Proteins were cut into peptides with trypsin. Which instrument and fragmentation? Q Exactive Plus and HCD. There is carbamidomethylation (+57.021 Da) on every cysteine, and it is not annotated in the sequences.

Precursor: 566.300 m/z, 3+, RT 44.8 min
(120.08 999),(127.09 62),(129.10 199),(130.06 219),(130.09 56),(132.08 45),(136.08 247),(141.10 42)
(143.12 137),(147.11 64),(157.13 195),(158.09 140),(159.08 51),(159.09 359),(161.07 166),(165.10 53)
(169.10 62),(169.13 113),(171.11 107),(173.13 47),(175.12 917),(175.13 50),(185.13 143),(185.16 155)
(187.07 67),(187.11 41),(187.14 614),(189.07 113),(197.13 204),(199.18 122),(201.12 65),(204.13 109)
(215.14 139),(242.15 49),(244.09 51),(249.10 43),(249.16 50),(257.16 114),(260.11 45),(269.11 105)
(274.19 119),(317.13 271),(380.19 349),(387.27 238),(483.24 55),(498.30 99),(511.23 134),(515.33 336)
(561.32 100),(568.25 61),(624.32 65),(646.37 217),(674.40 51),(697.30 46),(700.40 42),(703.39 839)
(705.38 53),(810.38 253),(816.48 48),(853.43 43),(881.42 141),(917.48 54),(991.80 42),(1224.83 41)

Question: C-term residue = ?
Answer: The residue is arginine (R).

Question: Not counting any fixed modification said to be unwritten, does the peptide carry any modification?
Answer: No modification to report.

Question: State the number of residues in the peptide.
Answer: A total of 15 residues.

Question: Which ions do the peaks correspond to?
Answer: 143.12 -> int. LG-CO; 157.13 -> int. LA-CO; 158.09 -> y1-NH3; 159.08 -> int. AD-CO; 161.07 -> int. GM-CO; 171.11 -> int. LG; 175.12 -> y1; 185.13 -> int. LA; 187.07 -> int. AD; 189.07 -> int. GM; 215.14 -> a2; 242.15 -> int. QL; 257.16 -> y2-NH3; 260.11 -> int. MQ; 269.11 -> int. HM; 274.19 -> y2; 317.13 -> int. GMQ; 380.19 -> b3; 387.27 -> y3; 483.24 -> a4; 498.30 -> y4-NH3; 511.23 -> b4; 515.33 -> y4; 624.32 -> b5; 646.37 -> y5; 703.39 -> y6; 810.38 -> b7; 816.48 -> y7; 853.43 -> a8; 881.42 -> b8

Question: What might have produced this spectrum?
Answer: LEHMLADALGMQLVR - 0.99